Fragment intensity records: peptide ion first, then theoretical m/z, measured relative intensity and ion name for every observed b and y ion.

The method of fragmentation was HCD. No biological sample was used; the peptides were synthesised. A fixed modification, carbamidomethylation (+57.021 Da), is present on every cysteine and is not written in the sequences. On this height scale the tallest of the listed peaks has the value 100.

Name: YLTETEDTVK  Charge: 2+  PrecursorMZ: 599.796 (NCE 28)
922.436: 100 [y8]
277.155: 29 [b2]
692.346: 19 [y6]
591.298: 18 [y5]
821.389: 15 [y7]
1035.520: 8 [y9]
378.202: 5 [b3]
347.229: 4 [y3]
461.722: 4 [y8^2]
147.113: 3 [y1]
462.256: 3 [y4]
518.264: 1 [y9^2]

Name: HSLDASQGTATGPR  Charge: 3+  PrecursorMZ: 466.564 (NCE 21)
659.347: 100 [y7]
430.241: 72 [y4]
501.278: 60 [y5]
524.246: 58 [b5]
329.193: 36 [y3]
611.278: 36 [b6]
449.207: 29 [b9^2]
398.683: 27 [b8^2]
602.326: 27 [y6]
739.337: 18 [b7]
453.209: 16 [b4]
306.143: 14 [b6^2]
796.358: 14 [b8]
394.206: 12 [y8^2]
370.172: 10 [b7^2]
612.286: 10 [b13^2]
787.406: 8 [y8]
301.666: 7 [y6^2]
225.098: 5 [b2]
272.172: 5 [y2]
535.249: 5 [b11^2]
251.143: 4 [y5^2]
484.725: 4 [b10^2]
897.406: 4 [b9]
262.627: 3 [b5^2]
968.443: 3 [b10]
175.119: 2 [y1]
215.624: 2 [y4^2]
338.182: 2 [b3]
437.723: 2 [y9^2]

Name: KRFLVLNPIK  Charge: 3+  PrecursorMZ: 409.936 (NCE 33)
357.250: 100 [y3]
147.113: 65 [y1]
644.424: 47 [b5]
584.377: 45 [y5]
471.293: 44 [y4]
545.356: 34 [b4]
871.551: 30 [b7]
260.197: 25 [y2]
757.508: 21 [b6]
436.279: 20 [b7^2]
683.445: 15 [y6]
432.272: 9 [b3]
179.128: 8 [y3^2]
273.182: 8 [b4^2]
379.258: 8 [b6^2]
322.716: 7 [b5^2]
472.302: 7 [y8^2]
285.203: 6 [b2]
484.806: 5 [b8^2]
216.640: 3 [b3^2]

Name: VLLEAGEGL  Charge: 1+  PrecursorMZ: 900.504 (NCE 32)
213.160: 100 [b2]
326.244: 48 [b3]
455.286: 33 [b4]
446.225: 30 [y5]
583.345: 16 [b6]
189.123: 15 [y2]
526.324: 13 [b5]
375.187: 12 [y4]
575.267: 11 [y6]
712.388: 9 [b7]
318.166: 8 [y3]
688.351: 8 [y7]
132.102: 5 [y1]
769.409: 5 [b8]

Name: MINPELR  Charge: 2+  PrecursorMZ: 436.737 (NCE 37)
628.341: 100 [y5]
514.298: 93 [y4]
288.203: 83 [y2]
175.119: 44 [y1]
741.425: 20 [y6]
245.132: 18 [b2]
257.653: 14 [y4^2]
417.246: 10 [y3]
359.175: 3 [b3]

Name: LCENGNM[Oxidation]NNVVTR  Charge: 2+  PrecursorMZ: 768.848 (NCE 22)
375.235: 100 [y3]
1263.575: 93 [y11]
274.122: 84 [b2]
276.167: 83 [y2]
712.306: 79 [y12^2]
1134.532: 71 [y10]
1020.489: 57 [y9]
632.291: 44 [y11^2]
403.165: 33 [b3]
702.389: 31 [y6]
1162.462: 31 [b10]
1261.530: 30 [b11]
963.468: 28 [y8]
175.119: 27 [y1]
474.303: 26 [y4]
517.208: 26 [b4]
849.425: 24 [y7]
588.346: 15 [y5]
1362.578: 12 [b12]
567.770: 9 [y10^2]
835.307: 9 [b7]
1063.393: 8 [b9]
574.229: 7 [b5]

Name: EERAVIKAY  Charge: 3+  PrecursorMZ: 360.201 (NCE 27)
381.213: 100 [y3]
494.297: 100 [y4]
182.081: 22 [y1]
253.118: 16 [y2]
475.277: 16 [y8^2]
247.652: 14 [y4^2]
410.756: 14 [y7^2]
486.231: 11 [b4]
415.194: 5 [b3]
449.261: 5 [b8^2]
585.299: 5 [b5]
593.366: 5 [y5]
297.186: 3 [y5^2]
698.383: 3 [b6]

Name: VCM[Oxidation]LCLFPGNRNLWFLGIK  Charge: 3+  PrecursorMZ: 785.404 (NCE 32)
707.901: 100 [y12^2]
917.993: 97 [y15^2]
974.535: 80 [y16^2]
260.106: 69 [b2]
781.436: 64 [y13^2]
1048.053: 44 [y17^2]
837.978: 42 [y14^2]
317.218: 34 [y3]
407.142: 31 [b3]
147.113: 20 [y1]
430.302: 18 [y4]
1414.795: 16 [y12]
577.371: 15 [y5]
260.197: 9 [y2]
520.226: 9 [b4]
1128.068: 8 [y18^2]
763.450: 7 [y6]
659.375: 6 [y11^2]
793.341: 5 [b6]
680.256: 2 [b5]
940.409: 2 [b7]
990.577: 2 [y8]
1561.864: 2 [y13]

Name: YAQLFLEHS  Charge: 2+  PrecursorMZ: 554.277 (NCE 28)
632.304: 100 [y5]
745.388: 93 [y6]
363.166: 69 [b3]
235.108: 66 [b2]
243.109: 65 [y2]
873.446: 56 [y7]
485.235: 51 [y4]
944.484: 41 [y8]
372.151: 35 [y3]
472.745: 14 [y8^2]
316.656: 12 [y5^2]
476.250: 10 [b4]
437.227: 9 [y7^2]

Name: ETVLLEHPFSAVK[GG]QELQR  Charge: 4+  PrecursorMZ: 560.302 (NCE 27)
599.320: 100 [y14^3]
637.015: 71 [y15^3]
673.363: 53 [y5]
708.883: 46 [y11^2]
458.254: 32 [y6^2]
545.304: 31 [y4]
561.625: 31 [y13^3]
670.037: 20 [y16^3]
416.262: 19 [y3]
898.476: 18 [y14^2]
915.501: 15 [y6]
518.611: 14 [y12^3]
175.119: 11 [y1]
303.178: 11 [y2]
507.788: 11 [y7^2]
777.413: 11 [y12^2]
841.934: 9 [y13^2]
231.098: 8 [b2]
955.018: 5 [y15^2]
472.925: 4 [y11^3]
586.823: 4 [y9^2]
660.357: 4 [y10^2]
330.166: 3 [b3]
337.185: 3 [y5^2]
543.307: 3 [y8^2]
443.250: 2 [b4]
533.782: 2 [b9^2]
703.720: 2 [y17^3]
1014.569: 2 [y7]
1085.606: 1 [y8]
1172.638: 1 [y9]
1416.759: 1 [y11]

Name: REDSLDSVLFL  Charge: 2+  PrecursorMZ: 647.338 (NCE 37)
902.421: 100 [b8]
1015.505: 74 [b9]
803.353: 71 [b7]
716.321: 58 [b6]
279.170: 54 [y2]
401.178: 18 [b3]
132.102: 10 [y1]
601.294: 10 [b5]
402.180: 7 [b7^2]
488.210: 7 [b4]
1162.574: 4 [b10]
286.151: 2 [b2]
358.664: 2 [b6^2]

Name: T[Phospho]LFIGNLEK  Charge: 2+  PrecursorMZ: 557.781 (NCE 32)
820.456: 100 [y7]
673.388: 99 [y6]
560.304: 63 [y5]
933.540: 28 [y8]
147.113: 24 [y1]
276.155: 8 [y2]
503.282: 7 [y4]
389.239: 6 [y3]
442.174: 6 [b3]
410.732: 5 [y7^2]
295.105: 4 [b2]

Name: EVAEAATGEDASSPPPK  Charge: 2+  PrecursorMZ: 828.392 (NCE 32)
438.271: 100 [y4]
1085.511: 41 [y11]
984.463: 38 [y10]
1156.548: 35 [y12]
341.218: 23 [y3]
1227.585: 21 [y13]
229.118: 15 [b2]
300.155: 14 [b3]
244.166: 11 [y2]
525.303: 11 [y5]
798.399: 11 [y8]
683.372: 10 [y7]
429.198: 9 [b4]
1356.628: 8 [y14]
1427.665: 8 [y15]
927.442: 7 [y9]
500.235: 6 [b5]
612.335: 6 [y6]
571.272: 3 [b6]
672.320: 2 [b7]
147.113: 1 [y1]
543.259: 1 [y11^2]

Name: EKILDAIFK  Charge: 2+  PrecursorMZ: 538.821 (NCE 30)
819.497: 100 [y7]
706.413: 99 [y6]
593.329: 70 [y5]
478.302: 47 [y4]
147.113: 46 [y1]
294.181: 43 [y2]
371.229: 33 [b3]
258.145: 21 [b2]
474.300: 21 [y8^2]
407.265: 10 [y3]
930.529: 10 [b8]
484.313: 6 [b4]